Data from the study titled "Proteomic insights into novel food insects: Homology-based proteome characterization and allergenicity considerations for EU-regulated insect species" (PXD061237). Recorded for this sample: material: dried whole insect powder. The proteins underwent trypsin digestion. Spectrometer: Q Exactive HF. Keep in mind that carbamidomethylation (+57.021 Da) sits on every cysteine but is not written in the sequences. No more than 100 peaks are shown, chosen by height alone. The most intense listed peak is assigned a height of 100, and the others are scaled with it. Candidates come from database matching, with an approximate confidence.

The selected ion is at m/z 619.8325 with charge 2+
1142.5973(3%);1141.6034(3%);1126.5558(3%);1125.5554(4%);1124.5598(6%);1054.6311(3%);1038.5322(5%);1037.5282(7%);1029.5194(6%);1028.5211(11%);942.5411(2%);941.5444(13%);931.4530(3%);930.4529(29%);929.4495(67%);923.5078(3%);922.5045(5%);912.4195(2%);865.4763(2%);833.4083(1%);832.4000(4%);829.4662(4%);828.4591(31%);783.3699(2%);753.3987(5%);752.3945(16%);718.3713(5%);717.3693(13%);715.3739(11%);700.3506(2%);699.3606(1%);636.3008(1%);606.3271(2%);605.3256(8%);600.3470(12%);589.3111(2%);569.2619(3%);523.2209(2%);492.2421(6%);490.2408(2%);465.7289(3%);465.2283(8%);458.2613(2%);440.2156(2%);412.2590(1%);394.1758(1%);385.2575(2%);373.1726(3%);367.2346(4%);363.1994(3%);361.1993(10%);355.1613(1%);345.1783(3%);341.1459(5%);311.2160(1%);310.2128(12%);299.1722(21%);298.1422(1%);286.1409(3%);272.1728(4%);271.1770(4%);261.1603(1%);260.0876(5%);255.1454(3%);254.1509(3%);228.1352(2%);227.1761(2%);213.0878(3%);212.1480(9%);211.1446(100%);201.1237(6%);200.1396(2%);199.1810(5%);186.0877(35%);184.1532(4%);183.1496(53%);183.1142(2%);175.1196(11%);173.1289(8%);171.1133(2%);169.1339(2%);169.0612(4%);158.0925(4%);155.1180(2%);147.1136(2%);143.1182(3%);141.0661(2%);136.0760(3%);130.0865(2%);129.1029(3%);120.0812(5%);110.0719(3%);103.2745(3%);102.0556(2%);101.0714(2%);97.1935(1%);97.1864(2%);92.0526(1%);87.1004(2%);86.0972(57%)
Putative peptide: PLVPDQVEWR (99%)
Intensity explained: 59% | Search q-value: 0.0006 | Source protein: Vitellogenin A (VgA, A0A1L5LBJ0) | Precursor neutral mass: 1237.650 Da
Fragment annotation: y1 (175.1196), y2 (361.1993), y3 (490.2408), y4 (589.3111), y5 (717.3693), y6 (832.4000), y7 (929.4495), y7++ (465.2283), y8 (1028.5211), y9 (1141.6034), b2 (211.1446), b3 (310.2128), y1-NH3 (158.0925), y5-H2O (699.3606), y7-NH3 (912.4195), a2 (183.1496), int. QV-CO (200.1396), int. PD (213.0878), int. QV (228.1352), int. PDQ (341.1459), int. VPDQ (440.2156), int. PDQVE (569.2619), imm. L/I (86.0972), imm. Q (101.0714), imm. E (102.0556), imm. L/I isotope (87.1004), a2 isotope (184.1532), b2 isotope (212.1480), b3 isotope (311.2160), y7++ isotope (465.7289), y5 isotope (718.3713), y6 isotope (833.4083), y7 isotope (930.4529), y7 2nd isotope (931.4530), y8 isotope (1029.5194), y9 isotope (1142.5973)